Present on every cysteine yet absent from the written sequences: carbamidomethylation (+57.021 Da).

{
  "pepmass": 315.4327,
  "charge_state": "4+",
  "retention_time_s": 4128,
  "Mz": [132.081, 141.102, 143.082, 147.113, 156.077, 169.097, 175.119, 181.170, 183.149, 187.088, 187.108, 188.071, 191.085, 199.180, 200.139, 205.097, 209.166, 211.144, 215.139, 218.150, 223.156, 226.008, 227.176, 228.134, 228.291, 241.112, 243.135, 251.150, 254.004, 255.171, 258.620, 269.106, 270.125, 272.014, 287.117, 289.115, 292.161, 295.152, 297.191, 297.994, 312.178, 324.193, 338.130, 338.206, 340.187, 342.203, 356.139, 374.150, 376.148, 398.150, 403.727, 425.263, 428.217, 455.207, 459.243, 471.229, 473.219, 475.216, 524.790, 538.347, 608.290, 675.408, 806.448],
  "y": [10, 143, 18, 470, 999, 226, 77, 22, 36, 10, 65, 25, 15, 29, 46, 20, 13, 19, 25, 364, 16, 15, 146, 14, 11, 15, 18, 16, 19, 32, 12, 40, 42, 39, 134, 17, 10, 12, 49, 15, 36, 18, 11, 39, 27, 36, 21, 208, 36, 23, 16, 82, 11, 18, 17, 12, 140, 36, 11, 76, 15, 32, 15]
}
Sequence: LPLEMHIIHR (90%)
Molecular formula: C57H95N17O13S; Precursor error: +0.1 ppm; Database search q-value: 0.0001; Protein's organism: Bombyx mori; Neutral mass: 1257.702 Da; Order not fixed by the main ion series: L1-P2, L3-E4
Peak identities:
175.119 → y1
312.178 → y2
425.263 → y3
538.347 → y4
675.408 → y5
338.206 → y5²⁺
806.448 → y6
403.727 → y6²⁺
524.790 → y8²⁺
211.144 → b2
295.152 → y2-NH3
459.243 → y7-H2O²⁺
183.149 → a2

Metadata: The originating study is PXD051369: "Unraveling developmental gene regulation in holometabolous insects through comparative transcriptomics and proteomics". Source organism: Bombyx mori. Sample conditions: material: whole animal; time: egg, freshly laid (white); stage: egg. The peptides result from digestion with trypsin. For these measurements the instrument was Orbitrap Exploris 480 and fragmentation was done by HCD.